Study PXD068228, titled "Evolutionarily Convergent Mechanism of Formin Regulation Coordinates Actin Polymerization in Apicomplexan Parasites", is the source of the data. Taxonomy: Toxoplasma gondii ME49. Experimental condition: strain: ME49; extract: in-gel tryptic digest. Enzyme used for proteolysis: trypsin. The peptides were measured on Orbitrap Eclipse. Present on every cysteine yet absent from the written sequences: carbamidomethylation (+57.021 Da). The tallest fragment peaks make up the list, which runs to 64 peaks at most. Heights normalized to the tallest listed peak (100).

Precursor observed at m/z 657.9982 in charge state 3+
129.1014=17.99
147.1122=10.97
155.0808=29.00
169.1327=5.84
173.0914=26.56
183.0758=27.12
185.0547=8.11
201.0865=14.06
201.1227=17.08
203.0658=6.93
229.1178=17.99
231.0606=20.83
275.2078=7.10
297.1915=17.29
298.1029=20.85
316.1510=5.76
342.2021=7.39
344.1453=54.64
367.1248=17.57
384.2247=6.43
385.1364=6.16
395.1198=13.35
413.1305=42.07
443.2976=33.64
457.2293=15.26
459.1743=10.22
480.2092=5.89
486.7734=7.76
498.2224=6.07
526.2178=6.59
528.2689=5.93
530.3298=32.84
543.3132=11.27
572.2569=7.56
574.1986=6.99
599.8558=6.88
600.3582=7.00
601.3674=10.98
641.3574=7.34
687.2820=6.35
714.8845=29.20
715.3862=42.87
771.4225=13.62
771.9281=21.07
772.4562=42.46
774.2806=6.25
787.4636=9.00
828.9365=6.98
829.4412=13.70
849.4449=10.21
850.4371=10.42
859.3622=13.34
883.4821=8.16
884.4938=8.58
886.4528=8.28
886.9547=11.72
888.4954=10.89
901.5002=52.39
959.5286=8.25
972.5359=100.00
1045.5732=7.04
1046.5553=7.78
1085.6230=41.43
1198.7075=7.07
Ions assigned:
- y1, 147.1122
- y2, 275.2078
- y4, 443.2976
- y5, 530.3298
- y7, 772.4562
- y8, 901.5002
- y9, 972.5359
- y9++, 486.7734
- y10, 1085.6230
- y10++, 543.3132
- y11, 1198.7075
- y11++, 599.8558
- y13++, 714.8845
- y14++, 771.4225
- y15++, 828.9365
- y16++, 886.4528
- b2, 201.0865
- b7, 774.2806
- y1-H2O, 129.1014
- y6-H2O, 641.3574
- y8-H2O, 883.4821
- b2-H2O, 183.0758
- b3-H2O, 298.1029
- b4-H2O, 413.1305
- b5-H2O, 526.2178
- a2, 173.0914
- internal DL-CO, 201.1227
- internal DD-CO, 203.0658
- internal DL, 229.1178
- internal DD, 231.0606
- internal PAK, 297.1915
- internal DLL, 342.2021
- internal DDL, 344.1453
- internal SPAK, 384.2247
- internal LDDL, 457.2293
- internal DDLD, 459.1743
- y11++ isotope, 600.3582
- y13++ isotope, 715.3862
- y14++ isotope, 771.9281
- y15++ isotope, 829.4412
- y16++ isotope, 886.9547
Suggested sequence: EADDLDDLLAELESPAKK
Assignment confidence: 99%
Also possible: none close
Modifications: none
Chemical formula: C84H138N20O34
Monoisotopic mass: 1970.9684 Da
Intensity explained: 80%
Protein match: Eukaryotic translation initiation factor 5B (TGME49_214270, S8GDQ5)
Location: 223-240
Taxon: Toxoplasma gondii
Observed mass: 1970.973 Da